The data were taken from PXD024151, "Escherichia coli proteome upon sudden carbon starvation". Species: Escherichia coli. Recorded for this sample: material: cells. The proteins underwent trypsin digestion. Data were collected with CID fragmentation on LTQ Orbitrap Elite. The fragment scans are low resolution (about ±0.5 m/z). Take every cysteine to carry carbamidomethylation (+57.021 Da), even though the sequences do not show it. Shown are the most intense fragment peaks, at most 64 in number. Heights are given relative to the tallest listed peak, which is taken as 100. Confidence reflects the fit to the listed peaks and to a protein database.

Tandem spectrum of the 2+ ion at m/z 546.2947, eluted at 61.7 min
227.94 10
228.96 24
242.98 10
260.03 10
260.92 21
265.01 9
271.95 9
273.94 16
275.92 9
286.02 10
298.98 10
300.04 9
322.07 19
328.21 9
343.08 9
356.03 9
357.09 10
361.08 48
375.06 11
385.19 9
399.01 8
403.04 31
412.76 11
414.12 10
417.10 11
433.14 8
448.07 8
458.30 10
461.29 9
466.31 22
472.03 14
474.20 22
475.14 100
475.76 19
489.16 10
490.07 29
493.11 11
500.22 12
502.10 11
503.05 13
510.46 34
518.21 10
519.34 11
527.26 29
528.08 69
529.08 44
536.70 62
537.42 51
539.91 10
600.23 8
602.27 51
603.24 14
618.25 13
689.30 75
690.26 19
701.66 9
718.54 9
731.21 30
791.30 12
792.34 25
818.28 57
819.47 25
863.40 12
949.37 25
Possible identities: {"AAMESGAITLK": "99%"}
PTMs: none
Molecular formula: C46H82N12O16S
Calculated mass: 1090.5692 Da
Precursor mass error: +5.1 ppm
Share of listed intensity explained: 52%
Backbone bonds with an ion: 8 of 10
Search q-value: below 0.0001
Source protein: Na(+)/H(+) antiporter NhaB (nhaB, P0AFA8)
Protein positions: 418-428
Species: Escherichia coli
Precursor neutral mass: 1090.575 Da
Matched peaks:
y2+: 260.03
b3+: 273.94
y3-H2O+: 343.08
y3+: 361.08
a4+: 375.06
b4+: 403.04
b5-H2O+: 472.03
y4+: 474.20
y9++: 475.14
b5+: 490.07
y10++: 510.46
y5-H2O+: 527.26
p-H2O++: 537.42
y6+: 602.27
y6+ 13C: 603.24
y7+: 689.30
y7+ 13C: 690.26
b8+: 731.21
y8+: 818.28
y8+ 13C: 819.47
y9+: 949.37